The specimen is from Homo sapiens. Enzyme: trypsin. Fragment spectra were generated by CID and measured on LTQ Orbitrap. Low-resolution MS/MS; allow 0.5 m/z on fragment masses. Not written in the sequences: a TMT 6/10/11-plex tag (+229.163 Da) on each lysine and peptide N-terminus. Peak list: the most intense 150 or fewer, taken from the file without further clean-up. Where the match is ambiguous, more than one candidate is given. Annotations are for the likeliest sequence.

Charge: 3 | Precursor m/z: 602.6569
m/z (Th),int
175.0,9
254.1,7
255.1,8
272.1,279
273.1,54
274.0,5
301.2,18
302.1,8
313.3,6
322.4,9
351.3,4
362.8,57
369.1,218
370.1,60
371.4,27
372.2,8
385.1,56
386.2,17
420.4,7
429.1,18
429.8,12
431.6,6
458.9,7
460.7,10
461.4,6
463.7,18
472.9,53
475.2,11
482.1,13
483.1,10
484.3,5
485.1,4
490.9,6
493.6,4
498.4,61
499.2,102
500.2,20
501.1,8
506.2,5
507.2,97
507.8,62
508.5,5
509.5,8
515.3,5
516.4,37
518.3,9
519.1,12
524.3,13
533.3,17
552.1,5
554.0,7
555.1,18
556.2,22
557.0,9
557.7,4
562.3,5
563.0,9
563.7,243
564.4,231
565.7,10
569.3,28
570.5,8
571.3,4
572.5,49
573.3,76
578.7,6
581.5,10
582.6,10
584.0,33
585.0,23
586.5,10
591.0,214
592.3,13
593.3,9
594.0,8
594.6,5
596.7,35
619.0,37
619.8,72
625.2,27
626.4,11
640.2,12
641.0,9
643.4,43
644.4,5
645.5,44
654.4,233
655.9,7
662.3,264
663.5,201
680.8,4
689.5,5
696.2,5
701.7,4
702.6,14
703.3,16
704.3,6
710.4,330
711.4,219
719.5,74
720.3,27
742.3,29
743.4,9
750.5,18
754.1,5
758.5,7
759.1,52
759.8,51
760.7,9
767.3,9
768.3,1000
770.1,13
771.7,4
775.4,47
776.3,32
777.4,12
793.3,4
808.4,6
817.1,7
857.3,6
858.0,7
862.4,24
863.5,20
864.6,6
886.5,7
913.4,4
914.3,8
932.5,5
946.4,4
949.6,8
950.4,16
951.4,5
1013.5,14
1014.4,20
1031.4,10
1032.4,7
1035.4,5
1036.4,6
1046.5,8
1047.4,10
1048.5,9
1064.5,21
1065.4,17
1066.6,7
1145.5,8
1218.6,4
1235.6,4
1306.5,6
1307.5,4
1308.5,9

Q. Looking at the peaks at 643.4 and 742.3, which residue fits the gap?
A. Observed difference: 98.9. Matching residue: valine (V). Residue mass: 99.1.

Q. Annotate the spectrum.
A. 272.1 = y2, 385.1 = y3, 499.2 = y4, 662.3 = y5, 775.4 = y6, 862.4 = y7, 1064.5 = y9, 556.2 = b4, 643.4 = b5, 742.3 = b6, 472.9 = b8++, 516.4 = b9++, 654.4 = b11++, 768.3 = b13++, 625.2 = b5-H2O, 507.2 = b9-H2O++, 563.7 = b10-H2O++, 596.7 = parent-H2O+++, 386.2 = y3 isotope, 500.2 = y4 isotope, 557.0 = b4 isotope, 626.4 = b5-H2O isotope, 644.4 = b5 isotope, 743.4 = b6 isotope, 1065.4 = y9 isotope

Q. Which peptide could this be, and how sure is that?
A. APSASVDSSLYNLPR
Chance of being right: 0.99

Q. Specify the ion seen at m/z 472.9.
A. Peak at m/z 472.9, assigned b8++: the first 8 residues (APSASVDS), charge 2+.

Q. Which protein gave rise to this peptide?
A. GRB2-associated-binding protein 1 (GAB1, Q13480), residues 249 to 263.